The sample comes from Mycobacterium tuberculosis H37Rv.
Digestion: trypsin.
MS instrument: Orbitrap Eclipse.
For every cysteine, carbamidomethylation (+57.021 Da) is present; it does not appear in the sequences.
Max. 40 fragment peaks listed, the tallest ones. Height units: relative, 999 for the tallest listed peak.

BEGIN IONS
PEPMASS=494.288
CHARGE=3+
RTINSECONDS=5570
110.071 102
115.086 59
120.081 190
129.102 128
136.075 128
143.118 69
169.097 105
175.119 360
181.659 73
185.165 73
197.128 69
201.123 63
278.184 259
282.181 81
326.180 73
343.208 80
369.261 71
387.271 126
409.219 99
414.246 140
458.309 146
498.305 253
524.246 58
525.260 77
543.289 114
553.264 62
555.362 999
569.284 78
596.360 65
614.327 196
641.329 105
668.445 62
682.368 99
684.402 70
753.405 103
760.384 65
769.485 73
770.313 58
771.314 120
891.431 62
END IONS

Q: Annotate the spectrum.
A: y1 (175.12) | y3 (387.27) | y4 (458.31) | y5 (555.36) | y5++ (278.18) | y6 (668.45) | b7 (641.33) | y3-H2O (369.26) | a2 (115.09) | int. PA (169.10) | int. IPA (282.18)

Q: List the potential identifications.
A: AAQEAGLATIPAIVR
Posterior probability: 0.99
Close rivals: none in contention
Probably mixed in: FAHAAALAIAEAPAR (3+, m/z 493.94): y3 (343.21) | y4 (414.25) | y5 (543.29) | b6 (569.28) | y6 (614.33) | b7 (682.37) | b8 (753.41)